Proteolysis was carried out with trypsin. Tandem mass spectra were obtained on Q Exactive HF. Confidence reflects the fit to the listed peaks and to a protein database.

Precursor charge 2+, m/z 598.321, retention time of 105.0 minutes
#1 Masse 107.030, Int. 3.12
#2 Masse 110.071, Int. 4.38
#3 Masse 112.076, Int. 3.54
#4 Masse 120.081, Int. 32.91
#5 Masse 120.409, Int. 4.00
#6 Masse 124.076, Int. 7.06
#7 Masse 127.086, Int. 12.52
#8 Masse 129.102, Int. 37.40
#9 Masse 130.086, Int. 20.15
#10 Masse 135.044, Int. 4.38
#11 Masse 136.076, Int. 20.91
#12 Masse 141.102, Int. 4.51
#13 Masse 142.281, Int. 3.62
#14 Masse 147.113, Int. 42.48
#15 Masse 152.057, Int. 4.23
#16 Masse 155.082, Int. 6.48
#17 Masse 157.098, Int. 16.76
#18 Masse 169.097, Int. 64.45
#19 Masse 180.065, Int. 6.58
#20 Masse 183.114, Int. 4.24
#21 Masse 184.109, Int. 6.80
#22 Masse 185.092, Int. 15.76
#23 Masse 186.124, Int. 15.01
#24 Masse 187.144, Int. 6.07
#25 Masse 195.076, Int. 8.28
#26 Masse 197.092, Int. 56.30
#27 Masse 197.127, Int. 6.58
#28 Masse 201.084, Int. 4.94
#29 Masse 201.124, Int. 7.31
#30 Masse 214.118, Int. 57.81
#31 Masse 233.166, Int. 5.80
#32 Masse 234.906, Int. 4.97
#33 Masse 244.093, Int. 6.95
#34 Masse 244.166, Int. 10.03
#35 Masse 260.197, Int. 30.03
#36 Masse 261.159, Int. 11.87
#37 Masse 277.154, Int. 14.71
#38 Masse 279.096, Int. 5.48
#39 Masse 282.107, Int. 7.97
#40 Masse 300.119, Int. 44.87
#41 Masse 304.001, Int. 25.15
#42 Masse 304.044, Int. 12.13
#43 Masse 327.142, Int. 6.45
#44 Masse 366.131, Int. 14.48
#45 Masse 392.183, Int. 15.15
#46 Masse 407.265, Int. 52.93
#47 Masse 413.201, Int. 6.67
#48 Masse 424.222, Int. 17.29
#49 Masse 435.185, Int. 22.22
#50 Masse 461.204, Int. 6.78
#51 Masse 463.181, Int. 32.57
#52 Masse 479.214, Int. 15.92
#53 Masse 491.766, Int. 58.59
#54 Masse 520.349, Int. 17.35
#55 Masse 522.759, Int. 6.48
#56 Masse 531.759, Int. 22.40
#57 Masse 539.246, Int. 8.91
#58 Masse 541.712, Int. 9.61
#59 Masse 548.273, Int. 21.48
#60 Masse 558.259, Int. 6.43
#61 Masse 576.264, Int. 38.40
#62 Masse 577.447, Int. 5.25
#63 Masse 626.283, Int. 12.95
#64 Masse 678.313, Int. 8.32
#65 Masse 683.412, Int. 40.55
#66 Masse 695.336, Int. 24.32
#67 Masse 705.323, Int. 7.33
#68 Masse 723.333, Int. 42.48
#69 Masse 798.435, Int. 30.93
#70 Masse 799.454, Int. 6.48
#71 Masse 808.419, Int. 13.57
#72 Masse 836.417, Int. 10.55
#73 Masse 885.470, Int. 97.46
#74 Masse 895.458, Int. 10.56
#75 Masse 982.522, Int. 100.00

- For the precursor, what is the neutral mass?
  That works out to 1194.627 Da: (m/z − 1.00728) × 2.

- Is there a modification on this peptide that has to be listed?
  No, there is none to report.

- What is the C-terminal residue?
  K (lysine).

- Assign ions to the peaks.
  y1 at 147.113; y2 at 260.197; y3 at 407.265; y4 at 520.349; y5 at 683.412; y6 at 798.435; y7 at 885.470; y8 at 982.522; y8 2+ at 491.766; b2 at 214.118; y1-H2O at 129.102; y1-NH3 at 130.086; b2-NH3 at 197.092; a2 at 186.124; int. PS-CO at 157.098; int. PS at 185.092; int. LF-CO at 233.166; int. LF at 261.159; int. YL at 277.154; int. DY at 279.096; int. PSD-H2O at 282.107; int. PSD at 300.119; int. SDY at 366.131; int. DYL at 392.183; int. YLF at 424.222; int. PSDY at 463.181; int. SDYL at 479.214; int. DYLF at 539.246; int. PSDYL at 576.264; int. PSDYLF at 723.333; immonium F at 120.081; immonium Y at 136.076

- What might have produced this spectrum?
  VNPSDYLFLK
Confidence: 99%

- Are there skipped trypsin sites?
  None were missed.

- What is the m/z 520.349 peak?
  The signal at m/z 520.349 is annotated y4: the last 4 residues (LFLK), charge 1+.

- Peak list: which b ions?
  b2.